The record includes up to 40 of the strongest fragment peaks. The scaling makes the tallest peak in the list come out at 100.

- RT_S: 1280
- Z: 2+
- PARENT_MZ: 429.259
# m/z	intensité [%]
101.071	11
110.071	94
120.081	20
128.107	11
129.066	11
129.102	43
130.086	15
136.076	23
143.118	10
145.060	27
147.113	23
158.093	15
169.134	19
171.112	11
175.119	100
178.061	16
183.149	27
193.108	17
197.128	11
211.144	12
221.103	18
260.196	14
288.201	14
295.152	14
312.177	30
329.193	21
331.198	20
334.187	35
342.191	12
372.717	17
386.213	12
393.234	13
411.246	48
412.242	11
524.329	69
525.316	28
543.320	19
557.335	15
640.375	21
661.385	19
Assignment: (+26.02)-LGHLVHR, high, 85%; or none of these, very low, 15%
Bonds covered: 5 of 6 | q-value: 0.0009 | Organism: Mus musculus | Observed mass: 856.503 Da | Order taken from the database: L1-G2
Peak identities:
110.071: Imm-H
158.093: y1-NH3
169.134: a2
175.119: y1
197.128: b2
295.152: y2-NH3
312.177: y2
331.198: y5^2+
334.187: b3
393.234: y3-H2O
411.246: y3
524.329: y4
661.385: y5

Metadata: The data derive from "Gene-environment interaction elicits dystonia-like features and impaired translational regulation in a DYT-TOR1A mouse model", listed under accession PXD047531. The sample was obtained from Mus musculus. The study tests whether a peripheral nerve crush injury triggers dystonia-like movement in mice carrying the DYT-TOR1A knock-in mutation, compared with wild-type mice. Cortex, striatum and cerebellum from injured and naive animals were profiled by proteomics as part of a multi-omic analysis. The sample: material: cerebral cortex; treatment: naive (no nerve injury); fraction: 5. Proteolysis: trypsin. The peptide ions were fragmented by HCD; the mass spectrometer was Orbitrap Fusion.